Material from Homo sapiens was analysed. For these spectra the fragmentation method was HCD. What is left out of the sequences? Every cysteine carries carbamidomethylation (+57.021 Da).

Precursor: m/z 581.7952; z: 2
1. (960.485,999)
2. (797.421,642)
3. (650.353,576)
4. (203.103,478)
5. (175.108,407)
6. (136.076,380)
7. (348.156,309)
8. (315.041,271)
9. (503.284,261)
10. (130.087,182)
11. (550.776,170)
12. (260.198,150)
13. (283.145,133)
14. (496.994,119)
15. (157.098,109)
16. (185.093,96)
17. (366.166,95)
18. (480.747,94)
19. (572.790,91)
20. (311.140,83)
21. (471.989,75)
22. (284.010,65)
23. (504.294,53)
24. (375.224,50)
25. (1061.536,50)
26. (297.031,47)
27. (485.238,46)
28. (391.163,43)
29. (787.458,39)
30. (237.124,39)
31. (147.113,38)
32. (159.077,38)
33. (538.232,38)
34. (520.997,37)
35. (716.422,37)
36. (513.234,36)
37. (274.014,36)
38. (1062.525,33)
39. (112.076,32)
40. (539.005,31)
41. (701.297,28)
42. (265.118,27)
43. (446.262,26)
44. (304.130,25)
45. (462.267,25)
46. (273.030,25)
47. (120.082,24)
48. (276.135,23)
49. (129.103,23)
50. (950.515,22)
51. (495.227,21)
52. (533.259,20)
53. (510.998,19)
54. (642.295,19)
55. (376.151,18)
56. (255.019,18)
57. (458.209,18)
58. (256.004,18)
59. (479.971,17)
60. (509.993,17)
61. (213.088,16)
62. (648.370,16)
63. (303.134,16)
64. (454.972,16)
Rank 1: TTYFFGADLK
Conf.: very high
PTMs: none
Molecular formula: C56H79N11O16
Precursor error: +4.5 ppm
Cleavages seen: 9 of 9
Organism: Homo sapiens
Neutral mass: 1161.576 Da
Assigned peaks:
120.08 → imm F
129.10 → y1-H2O
130.09 → y1-NH3
136.08 → imm Y
147.11 → y1
175.11 → a2
185.09 → b2-H2O
203.10 → b2
237.12 → int. TY-CO
260.20 → y2
265.12 → int. TY
276.14 → int. FGA
283.15 → int. YF-CO
311.14 → int. YF
348.16 → b3-H2O
366.17 → b3
375.22 → y3
391.16 → int. FGAD
446.26 → y4
458.21 → int. YFF
480.75 → y8^2+
485.24 → a4
495.23 → b4-H2O
503.28 → y5
513.23 → b4
572.79 → prec-H2O^2+
642.30 → b5-H2O
650.35 → y6
797.42 → y7
960.49 → y8
1061.54 → y9